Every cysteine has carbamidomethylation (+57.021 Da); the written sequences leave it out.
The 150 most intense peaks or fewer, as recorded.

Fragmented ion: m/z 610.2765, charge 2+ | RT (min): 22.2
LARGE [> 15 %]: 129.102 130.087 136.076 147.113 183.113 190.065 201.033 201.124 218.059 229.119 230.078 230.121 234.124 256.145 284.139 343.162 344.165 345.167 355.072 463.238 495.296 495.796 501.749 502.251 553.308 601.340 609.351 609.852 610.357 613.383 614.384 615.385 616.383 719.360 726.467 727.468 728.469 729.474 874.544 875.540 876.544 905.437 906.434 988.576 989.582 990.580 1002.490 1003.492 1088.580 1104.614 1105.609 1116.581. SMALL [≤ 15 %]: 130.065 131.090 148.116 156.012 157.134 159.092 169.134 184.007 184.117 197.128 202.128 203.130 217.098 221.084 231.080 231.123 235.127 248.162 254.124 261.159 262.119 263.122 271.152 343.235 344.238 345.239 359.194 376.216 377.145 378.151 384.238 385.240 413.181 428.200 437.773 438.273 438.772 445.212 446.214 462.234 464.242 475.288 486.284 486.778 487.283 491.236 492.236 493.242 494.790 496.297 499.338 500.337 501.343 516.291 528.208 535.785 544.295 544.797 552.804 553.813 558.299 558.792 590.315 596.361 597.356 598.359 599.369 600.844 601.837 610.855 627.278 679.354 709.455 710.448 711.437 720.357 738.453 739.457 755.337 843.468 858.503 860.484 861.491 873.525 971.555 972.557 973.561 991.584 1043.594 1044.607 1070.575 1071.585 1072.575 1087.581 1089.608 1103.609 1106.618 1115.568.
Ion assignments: [(147.113, "y1 +K"), (248.162, "y2 +T"), (376.216, "y3 +Q"), (475.288, "y4 +V"), (590.315, "y5 +D"), (719.360, "y6 +E"), (905.437, "y7 +W"), (1002.490, "y8 +P"), (501.749, "y8^2+"), (218.059, "b2 +GC"), (129.102, "y1-18"), (130.087, "y1-17"), (359.194, "y3-17"), (190.065, "a2"), (343.162, "internal-DVQ"), (413.181, "internal-PWE"), (528.208, "internal-PWED"), (627.278, "internal-PWEDV"), (755.337, "internal-PWEDVQ"), (159.092, "immonium W"), (131.090, "y1-17 13C"), (148.116, "y1 13C"), (502.251, "y8^2+ 13C"), (720.357, "y6 13C"), (906.434, "y7 13C"), (1003.492, "y8 13C")]
Proposed sequence: GCPWEDVQTK
Confidence in the match: 99%
Could also be: nothing close
PTMs: only the fixed ones
Bond coverage: 8 of 9
Measured neutral mass: 1218.538 Da
Order not fixed by the main ion series: G1-C2

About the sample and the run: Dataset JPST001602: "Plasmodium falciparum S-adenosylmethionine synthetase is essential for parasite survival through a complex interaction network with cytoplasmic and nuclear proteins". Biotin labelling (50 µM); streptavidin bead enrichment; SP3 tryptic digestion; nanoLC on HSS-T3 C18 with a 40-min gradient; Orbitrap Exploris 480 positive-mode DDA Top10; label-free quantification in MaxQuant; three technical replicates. Proteins were cut into peptides with trypsin. Fragmentation method: HCD.